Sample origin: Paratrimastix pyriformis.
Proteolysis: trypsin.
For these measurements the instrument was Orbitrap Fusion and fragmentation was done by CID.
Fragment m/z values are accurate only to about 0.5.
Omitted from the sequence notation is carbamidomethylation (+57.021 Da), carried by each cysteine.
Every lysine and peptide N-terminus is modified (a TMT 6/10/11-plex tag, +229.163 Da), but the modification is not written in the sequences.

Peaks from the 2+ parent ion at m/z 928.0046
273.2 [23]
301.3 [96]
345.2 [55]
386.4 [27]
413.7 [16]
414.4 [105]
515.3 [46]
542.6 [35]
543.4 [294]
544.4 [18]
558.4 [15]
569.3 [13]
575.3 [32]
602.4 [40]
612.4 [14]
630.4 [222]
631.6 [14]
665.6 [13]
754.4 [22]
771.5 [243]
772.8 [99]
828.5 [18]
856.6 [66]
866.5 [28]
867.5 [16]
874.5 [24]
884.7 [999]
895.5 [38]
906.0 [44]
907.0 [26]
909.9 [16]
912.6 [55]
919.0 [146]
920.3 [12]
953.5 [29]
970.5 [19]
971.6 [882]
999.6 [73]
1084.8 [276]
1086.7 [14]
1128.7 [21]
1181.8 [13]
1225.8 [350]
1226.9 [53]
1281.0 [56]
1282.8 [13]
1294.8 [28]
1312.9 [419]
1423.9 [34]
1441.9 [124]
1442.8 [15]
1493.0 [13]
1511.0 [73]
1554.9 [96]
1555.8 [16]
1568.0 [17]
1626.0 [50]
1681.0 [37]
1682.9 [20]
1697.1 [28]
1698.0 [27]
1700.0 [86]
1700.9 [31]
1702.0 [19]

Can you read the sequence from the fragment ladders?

With m/z 928.0046 and charge 2+, the precursor has a neutral mass of 1853.995 Da.

We read the y series from the C-terminus, starting from water plus a proton (19.018):
y ion 345.2: +326.2 = a mass that would fit Y + Y
y ion 575.3: +230.1 = a gap consistent with D + D, or E + T, or M + V
y ion 771.5: +196.2 = a gap consistent with P + V
y ion 884.7: +113.2 = L/I
y ion 999.6: +114.9 = D
y ion 1128.7: +129.1 = E
y ion 1225.8: +97.1 = P
y ion 1312.9: +87.1 = S
y ion 1441.9: +129.0 = E
y ion 1554.9: +113.0 = L/I
MH+ - last y ion: 300.1 = A with the terminal +229.16

b series read N-terminus first; origin at a proton (1.007):
b1 301.3: +300.3 = A with the terminal +229.16
b2 414.4: +113.1 = L/I
b3 543.4: +129.0 = E
b4 630.4: +87.0 = S
b6 856.6: +226.2 = a gap consistent with E + P, or L/I + L/I
b7 971.6: +115.0 = D
b8 1084.8: +113.2 = L/I
b9 1181.8: +97.0 = P
b10 1281.0: +99.2 = V
b12 1511.0: +230.0 = a gap consistent with D + D, or E + T, or M + V
b13 1568.0: +57.0 = G
b14 1681.0: +113.0 = L/I
The whole peptide (MH+ - H2O) lies 156.0 above the last b ion, matching R

What the steps support is ALESPEDLPV<gap 230.0>GLR; they leave the rest open. Each L may be isoleucine.

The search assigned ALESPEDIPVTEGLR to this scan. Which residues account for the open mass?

- TE: calculated 230.090, observed 230.0
The peptide's calculated mass is 1853.994 Da.

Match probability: 0.99
Assigned peaks: [(345.2, "y3"), (575.3, "y5"), (771.5, "y7"), (884.7, "y8"), (999.6, "y9"), (1128.7, "y10"), (1225.8, "y11"), (1312.9, "y12"), (1441.9, "y13"), (1554.9, "y14"), (301.3, "b1"), (414.4, "b2"), (543.4, "b3"), (630.4, "b4"), (856.6, "b6"), (971.6, "b7"), (1084.8, "b8"), (1181.8, "b9"), (1281.0, "b10"), (1511.0, "b12"), (1568.0, "b13"), (1681.0, "b14"), (754.4, "y7-NH3"), (1294.8, "y12-H2O"), (1423.9, "y13-H2O"), (953.5, "b7-H2O"), (273.2, "a1"), (515.3, "a3"), (602.4, "a4"), (919.0, "prec-H2O^2"), (544.4, "b3 iso1"), (631.6, "b4 iso1"), (1226.9, "y11 iso1"), (1442.8, "y13 iso1"), (1555.8, "y14 iso1")]